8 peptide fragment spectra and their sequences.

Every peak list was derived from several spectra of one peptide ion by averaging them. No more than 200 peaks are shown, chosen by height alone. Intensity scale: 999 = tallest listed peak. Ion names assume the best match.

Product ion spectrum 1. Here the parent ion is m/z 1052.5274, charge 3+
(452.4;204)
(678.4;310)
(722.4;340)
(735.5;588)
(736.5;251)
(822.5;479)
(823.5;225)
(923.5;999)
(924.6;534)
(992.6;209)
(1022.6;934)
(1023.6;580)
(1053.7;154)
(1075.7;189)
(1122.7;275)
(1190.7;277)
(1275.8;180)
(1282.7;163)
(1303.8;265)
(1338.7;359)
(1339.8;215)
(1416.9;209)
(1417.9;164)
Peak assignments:
452.4  y4+
678.4  y6+
735.5  y7+
822.5  y8+
923.5  y9+
1022.6  y10+
1338.7  y13+
992.6  b10+
1190.7  b12+
1303.8  b13+
1416.9  b14+
1275.8  a13+
736.5  y7+ isotope
823.5  y8+ isotope
924.6  y9+ isotope
1023.6  y10+ isotope
1339.8  y13+ isotope
1417.9  b14+ isotope
Putative peptide: VEGEQGAAIHVVLLDANTGC[Carbamidomethyl]VVTSGPESFAK
Chance of being right: 90%

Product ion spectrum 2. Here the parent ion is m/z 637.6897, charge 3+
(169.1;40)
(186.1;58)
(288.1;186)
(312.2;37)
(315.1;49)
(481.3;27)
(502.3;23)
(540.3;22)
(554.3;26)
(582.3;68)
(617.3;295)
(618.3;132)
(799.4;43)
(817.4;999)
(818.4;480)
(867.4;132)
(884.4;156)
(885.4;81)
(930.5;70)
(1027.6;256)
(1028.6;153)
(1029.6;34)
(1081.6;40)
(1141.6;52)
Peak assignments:
288.1  y2+
617.3  y5+
817.4  y7+
930.5  y8+
1027.6  y9+
1141.6  y10+
884.4  b9+
799.4  y7-H2O+
867.4  b9-NH3+
618.3  y5+ isotope
818.4  y7+ isotope
885.4  b9+ isotope
1028.6  y9+ isotope
Putative peptide: TLAENAGLNPISIVTELR
Chance of being right: 90%

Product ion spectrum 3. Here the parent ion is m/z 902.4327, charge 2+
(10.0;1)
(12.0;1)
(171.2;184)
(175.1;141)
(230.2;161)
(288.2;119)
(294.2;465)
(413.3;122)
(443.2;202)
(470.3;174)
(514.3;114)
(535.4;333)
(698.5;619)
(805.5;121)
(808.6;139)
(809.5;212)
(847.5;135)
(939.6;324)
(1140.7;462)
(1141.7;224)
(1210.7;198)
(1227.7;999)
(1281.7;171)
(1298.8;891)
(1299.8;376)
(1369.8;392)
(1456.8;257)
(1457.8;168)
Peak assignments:
294.2  y2+
535.4  y4+
698.5  y5+
939.6  y7+
1140.7  y9+
1227.7  y10+
1298.8  y11+
1369.8  y12+
1456.8  y13+
808.6  y6-H2O+
809.5  y6-NH3+
1210.7  y10-NH3+
1281.7  y11-NH3+
847.5  b9-H2O+
1141.7  y9+ isotope
1299.8  y11+ isotope
1457.8  y13+ isotope
Putative peptide: TDMSAASNSLQYQLFK
Chance of being right: 99%

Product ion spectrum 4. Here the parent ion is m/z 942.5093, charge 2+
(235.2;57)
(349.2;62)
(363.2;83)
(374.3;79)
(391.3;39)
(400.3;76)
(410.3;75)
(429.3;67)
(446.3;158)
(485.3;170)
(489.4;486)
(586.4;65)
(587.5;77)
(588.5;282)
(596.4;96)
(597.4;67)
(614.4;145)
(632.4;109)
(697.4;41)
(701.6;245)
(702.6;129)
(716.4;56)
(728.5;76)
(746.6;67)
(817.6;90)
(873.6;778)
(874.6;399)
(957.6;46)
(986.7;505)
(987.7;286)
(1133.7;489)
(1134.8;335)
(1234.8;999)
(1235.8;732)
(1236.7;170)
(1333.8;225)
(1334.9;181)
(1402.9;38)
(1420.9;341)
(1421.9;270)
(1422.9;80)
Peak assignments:
489.4  y5+
588.5  y6+
701.6  y7+
873.6  y9+
986.7  y10+
1133.7  y11+
1234.8  y12+
1333.8  y13+
1420.9  y14+
400.3  y4-H2O+
1402.9  y14-H2O+
446.3  b5-H2O+
632.4  b7-H2O+
702.6  y7+ isotope
874.6  y9+ isotope
987.7  y10+ isotope
1134.8  y11+ isotope
1235.8  y12+ isotope
1334.9  y13+ isotope
1421.9  y14+ isotope
Putative peptide: TTGGFSVTFLGDIVATGLK
Chance of being right: 99%

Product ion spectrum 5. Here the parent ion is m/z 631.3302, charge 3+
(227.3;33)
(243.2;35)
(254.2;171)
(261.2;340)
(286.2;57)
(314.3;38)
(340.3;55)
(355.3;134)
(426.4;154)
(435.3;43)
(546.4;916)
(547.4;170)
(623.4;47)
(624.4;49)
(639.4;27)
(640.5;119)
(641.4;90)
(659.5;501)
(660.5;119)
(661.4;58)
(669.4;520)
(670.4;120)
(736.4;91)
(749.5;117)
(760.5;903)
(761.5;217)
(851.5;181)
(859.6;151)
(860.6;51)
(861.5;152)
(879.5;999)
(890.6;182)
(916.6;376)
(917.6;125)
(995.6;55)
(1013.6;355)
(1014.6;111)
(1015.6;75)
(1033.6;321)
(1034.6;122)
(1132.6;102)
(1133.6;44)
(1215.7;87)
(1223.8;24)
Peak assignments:
261.2  y3+
546.4  y6+
659.5  y7+
760.5  y8+
859.6  y9+
916.6  y10+
1013.6  y11+
1223.8  y13+
669.4  b6+
879.5  b8+
1033.6  b10+
1132.6  b11+
243.2  y3-H2O+
995.6  y11-H2O+
861.5  b8-H2O+
1215.7  b12-H2O+
851.5  a8+
547.4  y6+ isotope
660.5  y7+ isotope
670.4  b6+ isotope
761.5  y8+ isotope
860.6  y9+ isotope
917.6  y10+ isotope
1014.6  y11+ isotope
1034.6  b10+ isotope
1133.6  b11+ isotope
Putative peptide: SLEDHSPLPGVTLGDIGGK
Chance of being right: 90%

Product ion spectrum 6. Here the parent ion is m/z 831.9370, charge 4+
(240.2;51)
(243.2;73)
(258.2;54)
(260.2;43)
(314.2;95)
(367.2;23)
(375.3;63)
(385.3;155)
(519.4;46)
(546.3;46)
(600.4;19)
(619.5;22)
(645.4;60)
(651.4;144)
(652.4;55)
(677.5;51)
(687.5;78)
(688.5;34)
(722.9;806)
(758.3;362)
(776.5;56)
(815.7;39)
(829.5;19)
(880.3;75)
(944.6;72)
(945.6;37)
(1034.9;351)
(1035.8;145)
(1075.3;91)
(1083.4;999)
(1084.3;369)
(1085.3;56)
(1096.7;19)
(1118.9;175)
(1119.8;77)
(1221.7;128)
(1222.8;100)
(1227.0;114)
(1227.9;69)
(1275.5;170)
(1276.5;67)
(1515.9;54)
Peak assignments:
260.2  y2+
687.5  y7+
1221.7  y12+
758.3  y14++
815.7  y15++
1034.9  y19++
1083.4  y20++
722.9  y20+++
1118.9  y21++
1275.5  y24++
258.2  b3+
776.5  b7+
240.2  b3-H2O+
645.4  b6-H2O+
1227.0  y23++ or b23++
688.5  y7+ isotope
1222.8  y12+ isotope
Putative peptide: VGTYIELPSEAPPVIEDHRPPPGWPSSGVIK
Chance of being right: 90%

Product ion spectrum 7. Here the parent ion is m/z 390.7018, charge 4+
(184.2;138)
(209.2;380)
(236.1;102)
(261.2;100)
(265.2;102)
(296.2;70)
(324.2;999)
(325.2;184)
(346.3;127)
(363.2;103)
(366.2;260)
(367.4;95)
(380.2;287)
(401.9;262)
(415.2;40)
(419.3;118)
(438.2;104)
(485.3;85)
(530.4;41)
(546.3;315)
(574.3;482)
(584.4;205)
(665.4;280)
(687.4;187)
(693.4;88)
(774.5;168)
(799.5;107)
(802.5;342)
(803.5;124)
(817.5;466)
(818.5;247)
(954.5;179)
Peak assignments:
817.5  y7+
954.5  y8+
265.2  b2+
380.2  b3+
363.2  y3-H2O+ or b6-H2O++
818.5  y7+ isotope
Putative peptide: TYDLLHADHLFSK
Chance of being right: 90%

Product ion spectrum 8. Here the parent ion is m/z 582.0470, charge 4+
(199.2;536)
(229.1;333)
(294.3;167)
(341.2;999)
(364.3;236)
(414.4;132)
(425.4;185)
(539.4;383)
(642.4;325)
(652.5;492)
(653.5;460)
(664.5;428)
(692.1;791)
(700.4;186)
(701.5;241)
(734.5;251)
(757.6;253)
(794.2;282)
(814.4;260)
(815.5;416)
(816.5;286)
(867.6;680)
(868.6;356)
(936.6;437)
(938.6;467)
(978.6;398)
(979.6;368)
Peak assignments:
341.2  y3+
867.6  y7+
938.6  y8+
692.1  y13++
794.2  y15++
868.6  y7+ isotope
Putative peptide: VLDFTYGFGTANTALIYHHGK
Chance of being right: 90%

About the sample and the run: Material from Zea mays was analysed. Fragmentation = HCD. Fragment masses are of low resolution, good to about 0.5 m/z.